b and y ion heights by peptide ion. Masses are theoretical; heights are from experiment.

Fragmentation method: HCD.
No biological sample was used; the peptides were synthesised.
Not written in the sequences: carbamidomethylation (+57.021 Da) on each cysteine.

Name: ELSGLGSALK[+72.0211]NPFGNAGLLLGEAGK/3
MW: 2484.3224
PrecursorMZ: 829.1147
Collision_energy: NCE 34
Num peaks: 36
147.113 18 y1
204.134 27 y2
243.134 23 b2
275.171 50 y3
330.166 8 b3
387.187 22 b4
404.214 14 y4
429.258 3 y9++
461.235 99 y5
500.271 13 b5
514.785 4 b10++
550.309 4 y12++
557.293 6 b6
574.320 71 y6
644.325 8 b7
672.370 30 y14++
687.404 57 y7
715.362 18 b8
729.391 2 y15++
800.488 13 y8
828.446 23 b9
843.428 3 b17++
857.509 95 y9
928.546 41 y10
993.536 8 y20++
1028.562 14 b10
1042.589 28 y11
1099.611 100 y12
1141.605 2 b23++
1142.605 21 b11
1246.679 23 y13
1343.732 78 y14
1386.726 2 b13
1443.748 3 b14
1457.775 18 y15
1657.891 4 y16

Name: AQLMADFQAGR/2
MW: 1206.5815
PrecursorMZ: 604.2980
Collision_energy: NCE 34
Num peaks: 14
175.119 13 y1
200.103 100 b2
232.140 5 y2
303.178 7 y3
313.187 27 b3
347.169 1 y6++
431.236 7 y4
444.228 1 b4
578.305 54 y5
630.292 1 b6
693.331 30 y6
764.369 70 y7
895.409 86 y8
1008.493 96 y9

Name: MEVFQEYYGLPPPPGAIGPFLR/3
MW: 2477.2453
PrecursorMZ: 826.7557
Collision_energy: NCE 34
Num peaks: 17
175.119 29 y1
261.090 18 b2
288.203 6 y2
360.159 10 b3
464.274 22 y9++
512.801 100 y10++
561.327 56 y11++
589.346 7 y5
609.853 48 y12++
635.286 5 b5
764.328 10 b6
830.488 11 y8
927.541 65 y9
1024.594 71 y10
1121.647 44 y11
1147.476 7 b9
1218.699 40 y12